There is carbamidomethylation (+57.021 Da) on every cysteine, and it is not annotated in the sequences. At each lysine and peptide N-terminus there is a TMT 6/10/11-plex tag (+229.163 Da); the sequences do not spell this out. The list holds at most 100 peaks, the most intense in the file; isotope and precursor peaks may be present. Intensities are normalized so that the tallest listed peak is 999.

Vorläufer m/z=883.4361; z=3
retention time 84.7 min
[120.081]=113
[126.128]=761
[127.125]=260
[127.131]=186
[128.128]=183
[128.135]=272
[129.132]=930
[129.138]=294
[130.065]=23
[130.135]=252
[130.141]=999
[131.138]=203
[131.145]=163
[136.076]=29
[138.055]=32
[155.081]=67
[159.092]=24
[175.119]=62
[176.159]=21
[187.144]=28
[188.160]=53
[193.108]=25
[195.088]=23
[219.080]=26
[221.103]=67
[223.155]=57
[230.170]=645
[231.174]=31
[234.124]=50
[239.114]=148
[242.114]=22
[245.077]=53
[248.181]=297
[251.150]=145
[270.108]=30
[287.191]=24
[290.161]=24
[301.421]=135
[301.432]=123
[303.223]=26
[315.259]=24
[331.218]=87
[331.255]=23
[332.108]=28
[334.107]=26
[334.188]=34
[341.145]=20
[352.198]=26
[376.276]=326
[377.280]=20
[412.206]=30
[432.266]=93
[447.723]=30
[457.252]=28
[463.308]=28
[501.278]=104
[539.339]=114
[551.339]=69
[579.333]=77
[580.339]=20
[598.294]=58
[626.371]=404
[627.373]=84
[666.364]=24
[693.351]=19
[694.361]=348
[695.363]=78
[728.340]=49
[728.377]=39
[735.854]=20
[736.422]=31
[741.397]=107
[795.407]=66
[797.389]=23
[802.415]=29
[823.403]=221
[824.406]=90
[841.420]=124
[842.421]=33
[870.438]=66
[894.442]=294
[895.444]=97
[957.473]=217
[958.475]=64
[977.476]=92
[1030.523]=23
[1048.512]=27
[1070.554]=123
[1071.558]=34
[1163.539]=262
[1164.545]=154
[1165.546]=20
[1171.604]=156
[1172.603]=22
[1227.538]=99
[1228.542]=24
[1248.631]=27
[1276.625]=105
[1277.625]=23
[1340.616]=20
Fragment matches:
376.276	y1
539.339	y2
626.371	y3
741.397	y4
870.438	y5
957.473	y6
1070.554	y7
1171.604	y8
331.218	b1
432.266	b2
579.333	b3
694.361	b4
823.403	b5
894.442	b6
1227.538	b9
1340.616	b10
795.407	y12-H2O++
977.476	b7-CH4SO
1048.512	b8-CH4SO
1163.539	b9-CH4SO
1276.625	b10-CH4SO
303.223	a1
551.339	a3
666.364	a4
219.080	internal-AM[Oxidation]
221.103	internal-HT-H2O
223.155	internal-LH-CO
239.114	internal-HT
245.077	internal-DE
251.150	internal-LH
332.108	internal-SED
334.107	internal-M[Oxidation]AD
334.188	internal-LHT-H2O
352.198	internal-LHT
120.081	Imm-F
136.076	Imm-Y
230.170	whole tag
126.128	reporter ion
127.125	reporter ion
127.131	reporter ion
128.128	reporter ion
128.135	reporter ion
129.132	reporter ion
129.138	reporter ion
130.135	reporter ion
130.141	reporter ion
131.138	reporter ion
131.145	reporter ion
231.174	whole tag isotope
377.280	y1 isotope
580.339	b3 isotope
627.373	y3 isotope
695.363	b4 isotope
824.406	b5 isotope
895.444	b6 isotope
958.475	y6 isotope
1071.558	y7 isotope
1164.545	b9-CH4SO isotope
1165.546	b9-CH4SO 2nd isotope
1172.603	y8 isotope
1228.542	b9 isotope
1277.625	b10-CH4SO isotope
Best candidate: TTFDEAM[Oxidation]ADLHTLSEDSYK (0.99)
Mass error: +5.1 ppm | Matched intensity: 85% | Bonds covered: 16 of 18 | Source protein: 14-3-3 protein sigma (Sfn, O70456) | Protein positions: 196-214 | Taxon: Mus musculus | Measured neutral mass: 2647.286 Da | Residues the ladder does not order: M7-D9

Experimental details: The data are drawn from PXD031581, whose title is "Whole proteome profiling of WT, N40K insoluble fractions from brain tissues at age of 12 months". Biological source: Mus musculus. Experimental condition: run type: fraction series; material: hippocampus; time: 12 months of age; extract: RIPA-insoluble fraction (8 M urea, 2% SDS); tmt mix: wild type and N40K transgenic; fraction: 30. Digested with trypsin. Instrument: Q Exactive HF (fragmentation by HCD).